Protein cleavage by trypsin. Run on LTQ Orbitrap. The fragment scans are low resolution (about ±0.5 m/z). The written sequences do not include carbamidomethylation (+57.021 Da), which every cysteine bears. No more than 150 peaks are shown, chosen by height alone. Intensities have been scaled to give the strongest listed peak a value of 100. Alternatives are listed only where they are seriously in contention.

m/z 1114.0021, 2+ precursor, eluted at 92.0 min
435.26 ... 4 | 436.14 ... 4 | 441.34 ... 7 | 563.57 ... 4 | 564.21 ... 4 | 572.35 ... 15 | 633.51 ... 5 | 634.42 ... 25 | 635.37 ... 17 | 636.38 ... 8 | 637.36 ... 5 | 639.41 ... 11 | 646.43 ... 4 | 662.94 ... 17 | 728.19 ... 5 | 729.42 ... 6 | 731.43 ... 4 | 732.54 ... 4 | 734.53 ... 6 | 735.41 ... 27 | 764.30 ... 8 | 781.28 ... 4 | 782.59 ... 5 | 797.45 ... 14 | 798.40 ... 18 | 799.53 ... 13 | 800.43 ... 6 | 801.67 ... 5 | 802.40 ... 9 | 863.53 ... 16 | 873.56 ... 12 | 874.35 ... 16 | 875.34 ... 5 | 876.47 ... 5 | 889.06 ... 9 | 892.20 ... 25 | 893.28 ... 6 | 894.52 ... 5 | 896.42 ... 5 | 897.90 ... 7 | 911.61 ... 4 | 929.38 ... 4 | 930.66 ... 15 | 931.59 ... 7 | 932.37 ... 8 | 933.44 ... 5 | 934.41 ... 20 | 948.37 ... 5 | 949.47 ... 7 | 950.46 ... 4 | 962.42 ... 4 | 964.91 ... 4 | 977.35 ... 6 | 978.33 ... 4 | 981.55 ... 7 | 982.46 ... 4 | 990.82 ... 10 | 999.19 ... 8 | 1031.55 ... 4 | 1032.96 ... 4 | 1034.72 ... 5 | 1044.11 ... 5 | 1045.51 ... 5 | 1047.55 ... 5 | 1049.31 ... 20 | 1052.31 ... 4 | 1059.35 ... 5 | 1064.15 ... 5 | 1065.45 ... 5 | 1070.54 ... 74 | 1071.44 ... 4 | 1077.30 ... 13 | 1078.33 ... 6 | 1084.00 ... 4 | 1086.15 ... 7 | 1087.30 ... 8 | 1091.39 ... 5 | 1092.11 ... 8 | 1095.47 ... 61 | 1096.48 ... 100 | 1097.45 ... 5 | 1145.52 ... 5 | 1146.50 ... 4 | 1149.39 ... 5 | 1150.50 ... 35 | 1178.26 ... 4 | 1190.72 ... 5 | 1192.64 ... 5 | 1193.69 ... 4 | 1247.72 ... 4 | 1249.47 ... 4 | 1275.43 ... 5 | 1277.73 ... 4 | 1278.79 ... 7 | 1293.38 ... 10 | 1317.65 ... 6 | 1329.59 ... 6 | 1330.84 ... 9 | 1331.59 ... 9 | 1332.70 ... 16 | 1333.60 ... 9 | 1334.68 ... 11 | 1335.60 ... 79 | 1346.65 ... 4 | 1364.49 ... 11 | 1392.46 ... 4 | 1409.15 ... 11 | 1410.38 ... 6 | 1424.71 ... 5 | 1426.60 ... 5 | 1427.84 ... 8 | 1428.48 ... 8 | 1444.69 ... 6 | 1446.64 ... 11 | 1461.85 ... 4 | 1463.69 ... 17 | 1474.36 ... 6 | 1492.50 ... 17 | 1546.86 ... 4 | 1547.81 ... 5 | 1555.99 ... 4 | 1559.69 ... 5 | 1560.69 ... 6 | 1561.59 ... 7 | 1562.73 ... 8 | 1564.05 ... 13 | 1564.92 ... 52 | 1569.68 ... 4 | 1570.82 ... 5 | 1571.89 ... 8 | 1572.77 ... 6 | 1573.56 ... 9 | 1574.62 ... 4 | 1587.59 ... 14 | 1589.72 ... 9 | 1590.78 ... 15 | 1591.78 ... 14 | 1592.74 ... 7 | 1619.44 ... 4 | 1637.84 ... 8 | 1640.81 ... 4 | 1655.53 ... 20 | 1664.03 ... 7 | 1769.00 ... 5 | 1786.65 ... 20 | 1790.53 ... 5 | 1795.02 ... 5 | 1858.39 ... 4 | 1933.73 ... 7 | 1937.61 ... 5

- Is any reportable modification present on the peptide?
  Yes. To report: a heavy SILAC label on R19.

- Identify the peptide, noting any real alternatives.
  DMGEMVTQGQTDAQYMFLR(+6.02)
Match probability: 0.99

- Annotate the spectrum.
  - 441.34: y3+
- 564.21: b5+
- 572.35: y4+
- 662.94: b6+
- 735.41: y5+
- 764.30: b7+
- 863.53: y6+
- 874.35: b8-H2O+
- 889.06: y15-H2O++
- 892.20: b8+
- 893.28: b8+ iso1
- 932.37: b9-NH3+
- 933.44: b9-NH3+ iso1
- 934.41: y7+
- 990.82: y17++
- 1031.55: y8-H2O+
- 1049.31: y8+
- 1059.35: b10-H2O+
- 1077.30: b10+
- 1078.33: b10+ iso1
- 1150.50: y9+
- 1275.43: b12-H2O+
- 1293.38: b12+
- 1317.65: y11-H2O+
- 1335.60: y11+
- 1364.49: b13+
- 1446.64: y12-NH3+
- 1463.69: y12+
- 1492.50: b14+
- 1564.92: y13+
- 1655.53: b15+
- 1786.65: b16+
- 1933.73: b17+

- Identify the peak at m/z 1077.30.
  The peak at m/z 1077.30 belongs to b10+, i.e. the first 10 residues (DMGEMVTQGQ), charge 1+.

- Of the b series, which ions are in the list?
  b5, b6, b7, b8, b10, b12, b13, b14, b15, b16 and b17.